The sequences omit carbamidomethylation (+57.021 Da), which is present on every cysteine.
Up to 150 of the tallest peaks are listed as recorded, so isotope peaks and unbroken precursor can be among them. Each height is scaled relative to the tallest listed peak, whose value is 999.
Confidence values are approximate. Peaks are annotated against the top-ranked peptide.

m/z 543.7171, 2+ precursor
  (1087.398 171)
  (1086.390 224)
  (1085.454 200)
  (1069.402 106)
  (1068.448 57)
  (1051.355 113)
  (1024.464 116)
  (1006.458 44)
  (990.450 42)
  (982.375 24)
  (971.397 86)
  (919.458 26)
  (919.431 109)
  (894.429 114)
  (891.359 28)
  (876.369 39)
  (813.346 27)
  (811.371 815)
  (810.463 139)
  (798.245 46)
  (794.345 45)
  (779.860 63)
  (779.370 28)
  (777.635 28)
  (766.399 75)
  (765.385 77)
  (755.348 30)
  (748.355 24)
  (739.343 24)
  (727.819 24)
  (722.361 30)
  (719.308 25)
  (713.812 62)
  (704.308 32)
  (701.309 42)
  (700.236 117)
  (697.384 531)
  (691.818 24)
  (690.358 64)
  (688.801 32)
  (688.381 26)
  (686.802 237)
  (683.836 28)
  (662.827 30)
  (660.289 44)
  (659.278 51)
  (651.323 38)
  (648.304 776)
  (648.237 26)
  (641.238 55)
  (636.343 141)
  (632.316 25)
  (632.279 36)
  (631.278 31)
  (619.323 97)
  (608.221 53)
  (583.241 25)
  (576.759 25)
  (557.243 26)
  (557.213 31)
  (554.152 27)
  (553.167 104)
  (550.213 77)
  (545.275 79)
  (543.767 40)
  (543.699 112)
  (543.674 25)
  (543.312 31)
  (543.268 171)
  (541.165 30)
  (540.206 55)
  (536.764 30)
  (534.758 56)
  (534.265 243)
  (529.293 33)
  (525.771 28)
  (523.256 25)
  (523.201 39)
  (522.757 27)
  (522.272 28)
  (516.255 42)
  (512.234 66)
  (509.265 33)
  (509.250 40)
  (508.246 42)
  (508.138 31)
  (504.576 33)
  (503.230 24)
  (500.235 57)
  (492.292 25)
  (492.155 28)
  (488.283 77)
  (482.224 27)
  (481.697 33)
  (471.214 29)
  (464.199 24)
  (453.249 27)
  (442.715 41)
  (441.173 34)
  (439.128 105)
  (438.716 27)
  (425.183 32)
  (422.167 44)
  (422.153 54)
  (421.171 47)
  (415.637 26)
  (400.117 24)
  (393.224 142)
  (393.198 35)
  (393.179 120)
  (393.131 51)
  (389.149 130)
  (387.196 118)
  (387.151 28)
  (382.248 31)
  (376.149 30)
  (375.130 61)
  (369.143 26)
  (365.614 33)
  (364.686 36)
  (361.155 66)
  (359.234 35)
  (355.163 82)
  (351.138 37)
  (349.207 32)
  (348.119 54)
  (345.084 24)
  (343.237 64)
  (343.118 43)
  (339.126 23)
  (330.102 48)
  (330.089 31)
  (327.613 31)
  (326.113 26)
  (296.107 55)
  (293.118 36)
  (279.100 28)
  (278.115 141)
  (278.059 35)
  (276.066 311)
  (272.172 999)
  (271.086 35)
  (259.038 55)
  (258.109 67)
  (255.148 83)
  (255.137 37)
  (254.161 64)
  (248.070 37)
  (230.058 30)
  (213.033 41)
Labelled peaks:
272.172 y2
811.371 y6
648.304 y5
276.066 b2
534.265 y4
278.115 internal-YN
387.196 y3
700.236 b5
439.128 b3
553.167 b4
971.397 y7
255.148 y2-17
254.161 y2-18
540.206 internal-YNFD
798.245 b6-17
794.345 y6-17
516.255 y4-18
248.070 a2
425.183 internal-YNF
631.278 y5-17
Proposed sequence: DCYNFDPR
Assignment confidence: 99%
Elemental formula: C46H63N13O16S | Calculated mass: 1085.4236 Da | Precursor mass error: -3.7 ppm | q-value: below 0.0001 | Protein match: beta-N-acetylhexosaminidase (Amuc_1032, B2UQX3) | Residues: 400-407 | Observed mass: 1085.420 Da | Order not shown by the fragments: P7-R8
Probable second peptide in the scan: AIAADYEEEKDFAR, charge 3, m/z 543.26; its peaks: y3 393.224, y4 508.246, y5 636.343, y6 765.385, y7 894.429

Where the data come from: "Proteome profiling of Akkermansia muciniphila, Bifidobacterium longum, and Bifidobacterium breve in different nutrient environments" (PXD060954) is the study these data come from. Origin (species): Akkermansia muciniphila ATCC BAA-835. Recorded for this sample: strain: ATCC BAA-835; treatment: monoculture; medium: BHI base medium; material: cell pellet; time: 24 h. Digested with trypsin. MS used: timsTOF Pro.